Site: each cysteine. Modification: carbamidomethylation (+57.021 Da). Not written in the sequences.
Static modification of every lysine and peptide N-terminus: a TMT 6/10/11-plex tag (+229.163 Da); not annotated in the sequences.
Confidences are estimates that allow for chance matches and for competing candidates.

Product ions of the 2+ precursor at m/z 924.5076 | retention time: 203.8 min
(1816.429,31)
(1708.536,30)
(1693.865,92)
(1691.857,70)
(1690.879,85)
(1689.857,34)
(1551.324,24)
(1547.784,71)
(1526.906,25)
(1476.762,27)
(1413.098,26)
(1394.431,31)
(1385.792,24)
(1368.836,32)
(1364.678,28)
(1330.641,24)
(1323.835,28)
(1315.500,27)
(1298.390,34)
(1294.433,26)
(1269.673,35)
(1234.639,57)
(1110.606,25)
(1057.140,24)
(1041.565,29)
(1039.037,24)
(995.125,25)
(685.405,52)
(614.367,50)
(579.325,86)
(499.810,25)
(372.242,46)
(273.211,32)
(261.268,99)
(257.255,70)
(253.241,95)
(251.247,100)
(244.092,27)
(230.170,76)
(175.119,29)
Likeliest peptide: AALEAINELDLFGSR (prob. 99%)
Modified residues: only the fixed ones
Monoisotopic mass: 1846.9992 Da
Bond coverage: 7 of 14
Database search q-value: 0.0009
Residues the ladder does not order: L3-E4, I6-E8, L9-D10, L11-S14
Peak labels:
(1816.429,31) (?)
(1708.536,30) (?)
(1693.865,92) (?)
(1691.857,70) (?)
(1690.879,85) (?)
(1689.857,34) (?)
(1551.324,24) (?)
(1547.784,71) (y14)
(1526.906,25) (?)
(1476.762,27) (y13)
(1413.098,26) (?)
(1394.431,31) (?)
(1385.792,24) (?)
(1368.836,32) (?)
(1364.678,28) (?)
(1330.641,24) (?)
(1323.835,28) (?)
(1315.500,27) (?)
(1298.390,34) (?)
(1294.433,26) (?)
(1269.673,35) (b10)
(1234.639,57) (y11)
(1110.606,25) (?)
(1057.140,24) (?)
(1041.565,29) (b8)
(1039.037,24) (?)
(995.125,25) (?)
(685.405,52) (b5)
(614.367,50) (b4)
(579.325,86) (y5)
(499.810,25) (?)
(372.242,46) (b2)
(273.211,32) (a1)
(261.268,99) (?)
(257.255,70) (?)
(253.241,95) (?)
(251.247,100) (?)
(244.092,27) (?)
(230.170,76) (intact tag)
(175.119,29) (y1)

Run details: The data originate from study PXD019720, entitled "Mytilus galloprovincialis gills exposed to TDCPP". organism=Mytilus galloprovincialis. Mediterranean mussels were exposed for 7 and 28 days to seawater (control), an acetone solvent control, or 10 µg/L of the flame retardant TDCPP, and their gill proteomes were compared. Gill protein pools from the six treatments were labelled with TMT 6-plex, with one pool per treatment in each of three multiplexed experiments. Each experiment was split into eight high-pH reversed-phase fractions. Proteins were digested with trypsin. The instrument used was LTQ Orbitrap Elite.